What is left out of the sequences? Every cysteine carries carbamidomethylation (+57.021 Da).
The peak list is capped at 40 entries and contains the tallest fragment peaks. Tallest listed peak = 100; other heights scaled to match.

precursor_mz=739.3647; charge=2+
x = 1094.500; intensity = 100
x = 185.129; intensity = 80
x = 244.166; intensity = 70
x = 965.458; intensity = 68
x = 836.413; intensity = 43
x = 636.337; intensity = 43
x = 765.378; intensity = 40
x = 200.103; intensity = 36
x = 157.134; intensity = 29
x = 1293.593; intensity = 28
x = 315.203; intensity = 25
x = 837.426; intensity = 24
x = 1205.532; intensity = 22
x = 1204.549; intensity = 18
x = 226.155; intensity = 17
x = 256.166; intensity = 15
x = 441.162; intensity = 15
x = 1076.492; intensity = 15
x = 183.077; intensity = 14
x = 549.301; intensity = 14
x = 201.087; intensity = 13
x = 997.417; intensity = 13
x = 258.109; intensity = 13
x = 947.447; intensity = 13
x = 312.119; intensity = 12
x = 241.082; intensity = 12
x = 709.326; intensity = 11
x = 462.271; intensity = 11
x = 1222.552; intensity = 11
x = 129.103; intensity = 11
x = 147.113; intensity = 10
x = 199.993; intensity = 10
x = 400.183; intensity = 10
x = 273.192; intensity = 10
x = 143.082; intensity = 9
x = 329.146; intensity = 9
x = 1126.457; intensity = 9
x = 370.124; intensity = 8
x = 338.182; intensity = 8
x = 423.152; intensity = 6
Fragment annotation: 147.113: y1 +K | 244.166: y2 +P | 315.203: y3 +A | 462.271: y4 +F | 549.301: y5 +S | 636.337: y6 +S | 765.378: y7 +E | 836.413: y8 +A | 965.458: y9 +E | 1094.500: y10 +E | 1222.552: y11 +Q | 1293.593: y12 +A | 185.129: b2 +IA | 256.166: b3 +A | 129.103: y1-H2O | 226.155: y2-H2O | 947.447: y9-H2O | 1076.492: y10-H2O | 1204.549: y11-H2O | 1205.532: y11-NH3 | 157.134: a2 | 143.082: internal-AA | 183.077: internal-EA-H2O | 200.103: internal-AQ | 201.087: internal-EA | 258.109: internal-QE | 329.146: internal-AQE | 400.183: internal-AAQE
Rank 1: IAAQEEAESSFAPK
Match confidence: 0.99
Close rivals: -
Molecular formula: C64H100N16O24 | Calculated monoisotopic mass: 1476.7096 Da | Precursor error: +3.5 ppm | Matched intensity: 85% | Backbone bonds with an ion: 12 of 13 | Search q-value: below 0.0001 | Neutral mass: 1476.715 Da

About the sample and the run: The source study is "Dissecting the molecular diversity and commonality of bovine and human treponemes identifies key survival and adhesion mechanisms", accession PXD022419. Recorded for this sample: organism: Treponema phagedenis; material: cell pellet. Digestion of the proteins employed trypsin. MS used: Q Exactive.